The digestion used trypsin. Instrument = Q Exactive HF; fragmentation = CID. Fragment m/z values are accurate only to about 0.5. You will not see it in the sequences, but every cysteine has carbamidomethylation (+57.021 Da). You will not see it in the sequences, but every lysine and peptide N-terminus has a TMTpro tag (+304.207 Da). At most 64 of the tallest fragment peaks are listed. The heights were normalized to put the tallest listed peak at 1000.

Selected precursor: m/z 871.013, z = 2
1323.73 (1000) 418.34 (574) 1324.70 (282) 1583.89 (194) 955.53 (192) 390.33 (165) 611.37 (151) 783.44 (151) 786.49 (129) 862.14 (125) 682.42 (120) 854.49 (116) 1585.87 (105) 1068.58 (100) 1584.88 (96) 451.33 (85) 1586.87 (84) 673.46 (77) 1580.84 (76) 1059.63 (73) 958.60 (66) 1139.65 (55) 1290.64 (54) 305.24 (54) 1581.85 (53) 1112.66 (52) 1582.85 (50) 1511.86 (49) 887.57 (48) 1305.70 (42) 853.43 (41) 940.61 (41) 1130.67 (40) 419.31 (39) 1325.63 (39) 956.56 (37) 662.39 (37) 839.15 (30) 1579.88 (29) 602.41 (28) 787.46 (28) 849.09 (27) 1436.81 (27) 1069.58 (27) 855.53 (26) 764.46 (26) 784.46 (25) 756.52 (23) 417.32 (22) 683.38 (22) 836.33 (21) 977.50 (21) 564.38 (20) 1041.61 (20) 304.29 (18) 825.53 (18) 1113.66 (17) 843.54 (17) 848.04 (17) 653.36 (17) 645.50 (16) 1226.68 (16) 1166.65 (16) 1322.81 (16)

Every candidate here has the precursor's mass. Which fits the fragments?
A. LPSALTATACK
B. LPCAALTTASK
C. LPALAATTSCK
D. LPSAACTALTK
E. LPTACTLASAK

A = LPSALTATACK. Matches (b and y ions) = 20 for A, 6 for B, 8 for C, 11 for D and 6 for E.

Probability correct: 0.99
Fragment assignments: 390.33 = a1; 418.34 = b1; 419.31 = b1 13C; 451.33 = y1; 602.41 = b3; 611.37 = y2; 662.39 = y10^2+; 673.46 = b4; 682.42 = y3; 683.38 = y3 13C; 783.44 = y4; 784.46 = y4 13C; 786.49 = b5; 787.46 = b5 13C; 854.49 = y5; 855.53 = y5 13C; 862.14 = p-H2O^2+; 887.57 = b6; 940.61 = b7-H2O; 955.53 = y6; 956.56 = y6 13C; 958.60 = b7; 1041.61 = b8-H2O; 1059.63 = b8; 1068.58 = y7; 1069.58 = y7 13C; 1112.66 = b9-H2O; 1130.67 = b9; 1139.65 = y8; 1226.68 = y9; 1290.64 = b10; 1305.70 = y10-H2O; 1323.73 = y10; 1324.70 = y10 13C